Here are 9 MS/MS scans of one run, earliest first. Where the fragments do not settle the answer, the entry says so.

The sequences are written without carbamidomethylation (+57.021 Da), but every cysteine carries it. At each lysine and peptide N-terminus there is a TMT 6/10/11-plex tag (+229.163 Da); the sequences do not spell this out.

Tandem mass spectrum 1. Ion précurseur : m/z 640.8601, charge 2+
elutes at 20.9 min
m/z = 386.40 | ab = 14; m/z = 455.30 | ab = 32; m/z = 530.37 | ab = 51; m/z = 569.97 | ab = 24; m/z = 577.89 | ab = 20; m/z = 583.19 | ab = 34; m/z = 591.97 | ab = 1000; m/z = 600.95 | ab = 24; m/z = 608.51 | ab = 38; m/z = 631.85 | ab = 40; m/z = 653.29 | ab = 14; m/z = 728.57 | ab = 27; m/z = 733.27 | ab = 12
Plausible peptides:
- RS(+79.97)PTPGK, 0.98
Modified residues: phosphorylation on S2
Calculated mass: 1279.7055 Da
Bonds covered: 3 of 6
Measured neutral mass: 1279.706 Da
Ions assigned: 591.97: precursor-H3PO4^2, 530.37: y3, 455.30: b2-H3PO4, 728.57: y5, 386.40: b1

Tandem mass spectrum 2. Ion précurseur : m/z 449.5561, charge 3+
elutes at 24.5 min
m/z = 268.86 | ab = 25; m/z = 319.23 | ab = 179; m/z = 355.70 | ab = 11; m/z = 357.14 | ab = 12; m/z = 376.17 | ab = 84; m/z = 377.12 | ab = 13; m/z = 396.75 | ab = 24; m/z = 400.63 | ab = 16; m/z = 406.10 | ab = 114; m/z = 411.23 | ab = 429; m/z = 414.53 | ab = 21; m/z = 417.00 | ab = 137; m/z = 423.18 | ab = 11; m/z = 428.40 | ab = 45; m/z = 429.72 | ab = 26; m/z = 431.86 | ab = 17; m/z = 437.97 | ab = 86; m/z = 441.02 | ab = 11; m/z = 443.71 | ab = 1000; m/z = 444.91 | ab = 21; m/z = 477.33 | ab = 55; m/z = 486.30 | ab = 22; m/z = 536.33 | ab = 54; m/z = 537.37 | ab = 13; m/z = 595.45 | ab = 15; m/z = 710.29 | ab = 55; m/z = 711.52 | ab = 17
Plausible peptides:
- QT(+79.97)GNTCK, 0.98
Modified residues: phosphorylation on T2
Calculated mass: 1345.6467 Da
Bonds covered: 2 of 6
Measured neutral mass: 1345.646 Da
Ions assigned: 443.71: precursor-H2O^3, 319.23: y3^2, 417.00: precursor-H3PO4^3, 406.10: b5^2, 376.17: y1 or y4^2, 710.29: b4, 477.33: b6-H2O^2, 536.33: y2, 268.86: y2^2, 537.37: y2 13C

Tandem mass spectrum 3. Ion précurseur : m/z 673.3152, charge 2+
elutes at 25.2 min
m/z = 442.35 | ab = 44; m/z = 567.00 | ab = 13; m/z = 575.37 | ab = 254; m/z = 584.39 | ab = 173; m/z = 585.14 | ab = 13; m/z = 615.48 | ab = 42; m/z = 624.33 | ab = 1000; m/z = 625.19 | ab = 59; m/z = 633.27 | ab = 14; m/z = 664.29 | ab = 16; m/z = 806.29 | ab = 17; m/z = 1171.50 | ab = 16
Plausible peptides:
- S(+79.97)RPSS(+79.97)PAVR, 0.50
- SRPS(+79.97)S(+79.97)PAVR, 0.30
- S(+79.97)RPS(+79.97)SPAVR, 0.05
Measured neutral mass: 1344.616 Da
Ions assigned, assuming the first: 624.33: precursor-H3PO4^2, 442.35: y4, 806.29: b5-H3PO4, 1171.50: b8, 633.27: b3-NH3

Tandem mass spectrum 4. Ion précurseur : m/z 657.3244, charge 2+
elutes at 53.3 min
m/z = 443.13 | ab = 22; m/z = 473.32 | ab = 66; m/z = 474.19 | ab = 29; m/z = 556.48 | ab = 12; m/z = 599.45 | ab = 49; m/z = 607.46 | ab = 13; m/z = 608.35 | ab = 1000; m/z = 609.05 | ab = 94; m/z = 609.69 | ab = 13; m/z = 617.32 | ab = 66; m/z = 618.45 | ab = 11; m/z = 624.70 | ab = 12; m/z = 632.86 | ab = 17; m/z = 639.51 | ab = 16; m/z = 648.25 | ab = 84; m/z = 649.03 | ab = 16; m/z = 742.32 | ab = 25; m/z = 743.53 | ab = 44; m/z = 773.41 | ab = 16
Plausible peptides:
- SGS(+79.97)LSNVAGGR, 0.30
- S(+79.97)GSLSNVAGGR, 0.25
Measured neutral mass: 1312.634 Da
Ions assigned, assuming the first: 608.35: precursor-H3PO4^2, 648.25: precursor-H2O^2, 443.13: b3-H3PO4

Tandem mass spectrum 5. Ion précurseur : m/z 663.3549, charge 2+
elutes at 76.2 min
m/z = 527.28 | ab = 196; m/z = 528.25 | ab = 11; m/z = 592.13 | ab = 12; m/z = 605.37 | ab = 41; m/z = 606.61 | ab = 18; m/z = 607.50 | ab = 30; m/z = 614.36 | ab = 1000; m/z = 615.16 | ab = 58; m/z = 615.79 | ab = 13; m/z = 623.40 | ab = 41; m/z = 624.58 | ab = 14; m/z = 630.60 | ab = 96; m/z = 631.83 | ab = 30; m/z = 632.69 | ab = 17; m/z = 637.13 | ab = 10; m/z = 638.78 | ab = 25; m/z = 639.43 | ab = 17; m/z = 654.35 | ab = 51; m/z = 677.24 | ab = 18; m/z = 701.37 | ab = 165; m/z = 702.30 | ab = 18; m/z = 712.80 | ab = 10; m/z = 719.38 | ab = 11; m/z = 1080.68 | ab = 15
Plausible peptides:
- TTSIS(+79.97)PALAR, 0.85
Modified residues: phosphorylation on S5
Calculated mass: 1324.6955 Da
Bonds covered: 1 of 9
Measured neutral mass: 1324.695 Da
Ions assigned: 614.36: precursor-H3PO4^2, 527.28: y5, 701.37: b5-H3PO4, 654.35: precursor-H2O^2, 702.30: b5-H3PO4 13C, 528.25: y5 13C

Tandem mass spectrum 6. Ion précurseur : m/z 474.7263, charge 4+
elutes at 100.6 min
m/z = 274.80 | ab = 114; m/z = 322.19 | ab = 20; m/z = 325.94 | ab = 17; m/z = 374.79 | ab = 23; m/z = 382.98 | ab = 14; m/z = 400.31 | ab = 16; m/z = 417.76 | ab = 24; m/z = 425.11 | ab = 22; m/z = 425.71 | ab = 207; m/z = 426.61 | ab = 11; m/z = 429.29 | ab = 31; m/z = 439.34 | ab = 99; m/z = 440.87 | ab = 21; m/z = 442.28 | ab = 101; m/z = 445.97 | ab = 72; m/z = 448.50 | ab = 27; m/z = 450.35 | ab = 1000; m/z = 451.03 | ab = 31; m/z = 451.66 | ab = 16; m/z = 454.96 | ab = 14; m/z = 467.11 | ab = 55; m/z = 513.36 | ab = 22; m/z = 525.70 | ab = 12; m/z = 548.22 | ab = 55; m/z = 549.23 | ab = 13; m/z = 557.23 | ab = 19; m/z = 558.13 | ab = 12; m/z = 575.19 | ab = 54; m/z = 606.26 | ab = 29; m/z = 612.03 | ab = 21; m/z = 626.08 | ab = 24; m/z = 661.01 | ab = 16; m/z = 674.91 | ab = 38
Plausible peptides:
- TS(+79.97)IHNFMAHPEFR, 0.75
- T(+79.97)SIHNFMAHPEFR, 0.25
Measured neutral mass: 1894.876 Da
Ions assigned, assuming the first: 450.35: precursor-H3PO4^4, 274.80: y4^2, 548.22: y4, 451.03: y3, 606.26: b8^2, 626.08: b9-H3PO4^2, 374.79: b4^2, 513.36: b3-H3PO4, 322.19: y2, 549.23: y4 13C

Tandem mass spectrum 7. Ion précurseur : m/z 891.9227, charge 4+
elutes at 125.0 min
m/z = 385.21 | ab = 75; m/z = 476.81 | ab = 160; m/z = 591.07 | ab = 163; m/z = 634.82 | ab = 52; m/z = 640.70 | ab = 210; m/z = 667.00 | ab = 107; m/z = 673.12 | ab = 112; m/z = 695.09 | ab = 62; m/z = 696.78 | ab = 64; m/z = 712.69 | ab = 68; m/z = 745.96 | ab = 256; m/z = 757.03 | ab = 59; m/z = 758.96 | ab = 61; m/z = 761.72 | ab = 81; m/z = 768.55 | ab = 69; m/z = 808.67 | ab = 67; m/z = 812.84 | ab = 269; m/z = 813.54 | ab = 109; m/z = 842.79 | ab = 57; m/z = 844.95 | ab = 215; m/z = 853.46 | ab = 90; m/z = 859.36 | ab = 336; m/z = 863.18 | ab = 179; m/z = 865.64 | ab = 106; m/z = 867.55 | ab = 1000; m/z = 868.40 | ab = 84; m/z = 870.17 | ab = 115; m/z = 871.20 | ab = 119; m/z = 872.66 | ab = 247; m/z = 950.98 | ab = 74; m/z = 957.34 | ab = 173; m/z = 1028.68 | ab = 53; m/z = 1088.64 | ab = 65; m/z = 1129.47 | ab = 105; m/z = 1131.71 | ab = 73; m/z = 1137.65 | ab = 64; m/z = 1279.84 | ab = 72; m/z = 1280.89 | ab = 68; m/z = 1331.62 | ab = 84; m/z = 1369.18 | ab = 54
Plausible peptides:
- KYSDVEVPASVTGHSFASDGDSGTCS(+79.97)PLR, 0.80
- KYSDVEVPASVTGHSFASDGDSGT(+79.97)CSPLR, 0.05
Measured neutral mass: 3563.662 Da
Ions assigned, assuming the first: 867.55: precursor-H3PO4^4, 859.36: y8-H3PO4, 812.84: b19^3, 640.70: b7^2, 957.34: y8, 591.07: b6^2, 476.81: b4^2, 870.17: y7, 813.54: y6, 1129.47: y10, 1331.62: y12, 385.21: y3, 1279.84: b7, 1280.89: b7 13C, 695.09: y5-NH3

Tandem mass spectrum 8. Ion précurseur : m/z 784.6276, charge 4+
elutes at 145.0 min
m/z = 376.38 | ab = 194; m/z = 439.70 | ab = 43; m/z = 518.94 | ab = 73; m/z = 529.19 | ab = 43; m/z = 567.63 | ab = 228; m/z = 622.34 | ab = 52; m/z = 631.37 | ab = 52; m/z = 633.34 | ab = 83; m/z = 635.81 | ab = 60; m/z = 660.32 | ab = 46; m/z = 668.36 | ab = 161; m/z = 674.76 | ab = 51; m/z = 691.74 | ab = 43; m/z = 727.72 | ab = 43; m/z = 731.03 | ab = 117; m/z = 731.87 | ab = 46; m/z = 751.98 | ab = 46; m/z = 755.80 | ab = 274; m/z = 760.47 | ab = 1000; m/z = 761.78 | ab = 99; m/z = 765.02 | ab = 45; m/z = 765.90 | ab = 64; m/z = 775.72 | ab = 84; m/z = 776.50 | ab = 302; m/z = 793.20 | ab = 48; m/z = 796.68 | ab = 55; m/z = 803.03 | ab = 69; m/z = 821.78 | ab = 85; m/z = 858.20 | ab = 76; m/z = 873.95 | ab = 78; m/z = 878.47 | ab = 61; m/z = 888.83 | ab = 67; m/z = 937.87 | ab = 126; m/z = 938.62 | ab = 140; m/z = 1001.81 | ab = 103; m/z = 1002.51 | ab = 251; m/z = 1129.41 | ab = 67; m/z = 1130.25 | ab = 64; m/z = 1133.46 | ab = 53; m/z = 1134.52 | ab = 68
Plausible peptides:
- TTSFAES(+79.97)CKPVQQPSAFGS(+79.97)MK, 0.30
- TTS(+79.97)FAESCKPVQQPSAFGS(+79.97)MK, 0.30
- T(+79.97)TSFAESCKPVQQPSAFGS(+79.97)MK, 0.15
- TT(+79.97)SFAESCKPVQQPSAFGS(+79.97)MK, 0.15
Measured neutral mass: 3134.481 Da
Ions assigned, assuming the first: 760.47: precursor-H3PO4^4, 567.63: y8^2, 376.38: y1, 937.87: b12^2, 731.03: y4, 1001.81: b13^2 or b14-H3PO4^2, 775.72: b9^2 or b10-H3PO4^2, 633.34: y4-H3PO4, 873.95: b11^2, 888.83: b12-H3PO4^2, 1129.41: b16^2, 878.47: y5, 1133.46: y8, 631.37: y9^2, 793.20: y12^2, 731.87: y4 13C, 439.70: y5^2

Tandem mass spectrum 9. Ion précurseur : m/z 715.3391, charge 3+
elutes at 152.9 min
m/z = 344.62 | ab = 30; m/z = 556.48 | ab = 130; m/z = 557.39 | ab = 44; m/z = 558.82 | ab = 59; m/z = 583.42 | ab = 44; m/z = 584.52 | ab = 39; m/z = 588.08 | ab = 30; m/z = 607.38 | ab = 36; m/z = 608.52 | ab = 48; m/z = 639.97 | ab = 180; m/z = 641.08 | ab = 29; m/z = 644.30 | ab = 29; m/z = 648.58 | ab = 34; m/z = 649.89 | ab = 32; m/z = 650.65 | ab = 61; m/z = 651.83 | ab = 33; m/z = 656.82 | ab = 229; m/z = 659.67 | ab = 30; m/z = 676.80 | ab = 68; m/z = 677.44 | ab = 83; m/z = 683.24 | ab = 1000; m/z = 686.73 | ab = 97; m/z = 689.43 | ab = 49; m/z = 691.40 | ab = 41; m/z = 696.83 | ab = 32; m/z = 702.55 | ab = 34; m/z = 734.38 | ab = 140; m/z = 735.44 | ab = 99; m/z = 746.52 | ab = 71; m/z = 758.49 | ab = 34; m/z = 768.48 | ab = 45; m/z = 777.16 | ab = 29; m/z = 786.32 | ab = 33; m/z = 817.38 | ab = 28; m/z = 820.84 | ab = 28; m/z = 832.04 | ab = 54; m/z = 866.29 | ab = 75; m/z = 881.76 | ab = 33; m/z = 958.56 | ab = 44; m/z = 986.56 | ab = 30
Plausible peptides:
- SAVS(+79.97)PDLHIT(+79.97)PIYEGR, 0.80
- S(+79.97)AVSPDLHIT(+79.97)PIYEGR, 0.10
Measured neutral mass: 2142.995 Da
Ions assigned, assuming the first: 656.82: b10-H3PO4^2, 639.97: y10^2, 734.38: y6, 556.48: b4-H3PO4, 866.29: b6, 558.82: b8^2, 768.48: b6-H3PO4, 557.39: b4-H3PO4 13C, 583.42: y9^2, 648.58: y11-H3PO4^2, 817.38: y7-H3PO4

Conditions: The sample comes from Mus musculus. Sample conditions: material: striatum; treatment: L-DOPA; extract: phosphopeptide enrichment (Fe-NTA). Digestion protease: trypsin. MS2 spectra: CID, acquired on Orbitrap Fusion. Fragment m/z values are accurate only to about 0.5.